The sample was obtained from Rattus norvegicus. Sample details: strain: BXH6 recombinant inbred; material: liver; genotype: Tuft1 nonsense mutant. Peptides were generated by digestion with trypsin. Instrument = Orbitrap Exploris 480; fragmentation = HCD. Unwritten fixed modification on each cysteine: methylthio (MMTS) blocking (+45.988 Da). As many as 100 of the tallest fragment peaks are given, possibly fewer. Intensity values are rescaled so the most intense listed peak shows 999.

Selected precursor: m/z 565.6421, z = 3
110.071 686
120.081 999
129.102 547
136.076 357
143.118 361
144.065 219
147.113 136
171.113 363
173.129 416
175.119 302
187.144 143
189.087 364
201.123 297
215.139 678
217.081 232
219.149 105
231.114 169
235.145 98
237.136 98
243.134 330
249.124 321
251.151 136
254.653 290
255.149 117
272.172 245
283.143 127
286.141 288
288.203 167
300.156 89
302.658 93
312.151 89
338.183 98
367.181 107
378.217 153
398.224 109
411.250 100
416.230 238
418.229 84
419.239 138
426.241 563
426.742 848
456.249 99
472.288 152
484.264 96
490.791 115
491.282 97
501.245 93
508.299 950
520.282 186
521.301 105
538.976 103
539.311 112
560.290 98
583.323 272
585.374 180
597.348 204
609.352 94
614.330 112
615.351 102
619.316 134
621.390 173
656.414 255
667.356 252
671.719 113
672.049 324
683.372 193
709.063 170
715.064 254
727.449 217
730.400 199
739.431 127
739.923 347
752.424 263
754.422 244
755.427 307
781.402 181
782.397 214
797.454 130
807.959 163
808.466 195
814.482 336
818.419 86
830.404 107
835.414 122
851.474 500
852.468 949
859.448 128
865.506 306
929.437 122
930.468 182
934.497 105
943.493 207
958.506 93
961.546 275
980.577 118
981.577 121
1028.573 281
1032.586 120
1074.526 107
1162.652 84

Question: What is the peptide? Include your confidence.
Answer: {"DTLSIHYLMLPHVR": 0.99}

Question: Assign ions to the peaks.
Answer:
508.299  y4
110.071  immonium H
189.087  a2
136.076  immonium Y
739.923  y12++
865.506  y7
175.119  y1
254.653  y4++
1028.573  y8
583.323  y9++
752.424  y6
217.081  b2
943.493  b8
683.372  y11++
621.390  y5
1074.526  b9
830.404  b7
411.250  y3
338.183  SIH internal
491.282  y4-NH3
501.245  SIHY internal
312.151  b3-H2O

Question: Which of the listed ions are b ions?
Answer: b2, b7, b8 and b9.

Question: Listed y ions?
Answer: y1, y3, y4, y5, y6, y7, y8, y9, y11 and y12.

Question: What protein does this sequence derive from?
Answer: Isoleucine--tRNA ligase, cytoplasmic (Iars1, F1LS86), residues 797 to 810.

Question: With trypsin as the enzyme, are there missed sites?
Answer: Missed cleavages: none.